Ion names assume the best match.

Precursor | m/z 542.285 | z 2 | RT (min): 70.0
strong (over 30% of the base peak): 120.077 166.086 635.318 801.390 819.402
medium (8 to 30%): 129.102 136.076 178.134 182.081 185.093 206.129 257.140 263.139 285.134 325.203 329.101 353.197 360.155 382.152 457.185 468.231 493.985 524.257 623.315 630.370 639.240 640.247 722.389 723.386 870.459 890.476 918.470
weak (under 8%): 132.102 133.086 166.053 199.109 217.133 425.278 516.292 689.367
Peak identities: 166.086 (y(1) +F) | 635.318 (b(5)) | 819.402 (b(7) +PS) | 918.470 (b(8) +V) | 801.390 (b(7)-H2O) | 890.476 (a(8)) | 360.155 (int. PFD)
Best candidate: KPFDFPSVF
Assignment confidence: probable
Alternative assignments: n/a
Molecular formula: C55H74N10O13
Theoretical neutral mass: 1082.5437 Da
Protein's organism: Homo sapiens
Measured neutral mass: 1082.555 Da
Order taken from the database: K1-F5, P6-S7

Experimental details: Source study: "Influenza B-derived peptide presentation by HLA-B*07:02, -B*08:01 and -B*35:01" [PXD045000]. In terms of species, the sample is from Homo sapiens. The sample: strain: C1R.B*35:01; material: B-lymphoblastoid cells; genotype: transfected with HLA-B*35:01; treatment: uninfected; extract: HLA class I peptides immunopurified with W6/32 antibody; fraction: pool 1. No protease step here; the peptides were measured undigested. Instrument = Q Exactive.